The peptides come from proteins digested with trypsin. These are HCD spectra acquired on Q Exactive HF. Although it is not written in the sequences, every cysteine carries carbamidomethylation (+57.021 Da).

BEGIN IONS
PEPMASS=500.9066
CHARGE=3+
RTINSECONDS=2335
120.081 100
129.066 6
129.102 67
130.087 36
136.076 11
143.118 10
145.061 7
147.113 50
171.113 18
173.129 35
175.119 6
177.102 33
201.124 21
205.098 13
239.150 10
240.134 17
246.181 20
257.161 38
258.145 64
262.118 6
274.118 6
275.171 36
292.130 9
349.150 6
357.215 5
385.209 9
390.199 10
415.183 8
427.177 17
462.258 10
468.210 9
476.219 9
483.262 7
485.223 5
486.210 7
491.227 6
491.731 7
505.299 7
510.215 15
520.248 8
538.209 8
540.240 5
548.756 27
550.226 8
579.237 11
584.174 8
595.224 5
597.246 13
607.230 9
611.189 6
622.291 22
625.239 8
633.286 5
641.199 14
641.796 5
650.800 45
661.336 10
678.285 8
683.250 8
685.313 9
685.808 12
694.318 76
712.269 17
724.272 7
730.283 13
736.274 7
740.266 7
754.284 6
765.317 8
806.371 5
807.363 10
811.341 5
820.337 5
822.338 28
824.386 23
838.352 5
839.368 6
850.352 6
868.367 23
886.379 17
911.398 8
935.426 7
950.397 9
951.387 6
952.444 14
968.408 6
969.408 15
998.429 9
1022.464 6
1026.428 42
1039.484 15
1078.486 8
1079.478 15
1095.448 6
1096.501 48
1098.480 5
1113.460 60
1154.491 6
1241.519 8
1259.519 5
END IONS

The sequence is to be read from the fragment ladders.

With m/z 500.9066 and charge 3+, the precursor has a neutral mass of 1499.698 Da.

The y-ion series, read from the C-terminus, with a start of 19.018 (water plus a proton):
y1 147.113: +128.095 = K
y2 275.171: +128.058 = Q
y3 390.199: +115.028 = D
y5 661.336: +271.137 = a gap (could be D + R, in either order)
y6 824.386: +163.050 = Y
y7 952.444: +128.058 = Q
y8 1039.484: +87.040 = S
y9 1096.501: +57.017 = G
The whole peptide (MH+) lies 404.20 above the last y ion, matching a gap that this step does not resolve

The b-ion series, read from the N-terminus, with a start of 1.007 (one proton):
b2 201.124: +200.117 = a gap (could be L/I + S, or T + V, in either order)
b3 258.145: +57.021 = G

b 258.145 plus y 1096.501 differs from the neutral mass plus two protons by 147.07 = F

These steps get as far as [200.117 Da]GFGSQY[271.137 Da]DQK, leaving the gaps open.

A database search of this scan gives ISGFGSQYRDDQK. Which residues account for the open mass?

200.117: IS, 200.116 by calculation
271.137: RD, 271.128 by calculation
The whole peptide comes to 1499.700 Da, against 1499.698 measured.

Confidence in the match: secure
Labelled peaks:
| m/z | ion |
|---|---|
| 120.081 | F immonium |
| 129.102 | y1-H2O+ |
| 130.087 | y1-NH3+ |
| 136.076 | Y immonium |
| 145.061 | internal SG |
| 147.113 | y1+ |
| 173.129 | a2+ |
| 177.102 | internal GF-CO |
| 201.124 | b2+ |
| 205.098 | internal GF |
| 240.134 | b3-H2O+ |
| 257.161 | y2-H2O+ |
| 258.145 | b3+ |
| 262.118 | internal GFG |
| 275.171 | y2+ |
| 292.130 | internal QY |
| 349.150 | internal SGFG |
| 390.199 | y3+ |
| 468.210 | y7-NH3++ |
| 520.248 | y8++ |
| 540.240 | y9-NH3++ |
| 548.756 | y9++ |
| 550.226 | internal YRDD |
| 622.291 | y10++ |
| 641.796 | y11-H2O++ |
| 650.800 | y11++ |
| 661.336 | y5+ |
| 685.313 | y12-H2O++ |
| 685.808 | y12-NH3++ |
| 694.318 | y12++ |
| 806.371 | y6-H2O+ |
| 807.363 | y6-NH3+ |
| 824.386 | y6+ |
| 935.426 | y7-NH3+ |
| 952.444 | y7+ |
| 1022.464 | y8-NH3+ |
| 1039.484 | y8+ |
| 1078.486 | y9-H2O+ |
| 1079.478 | y9-NH3+ |
| 1096.501 | y9+ |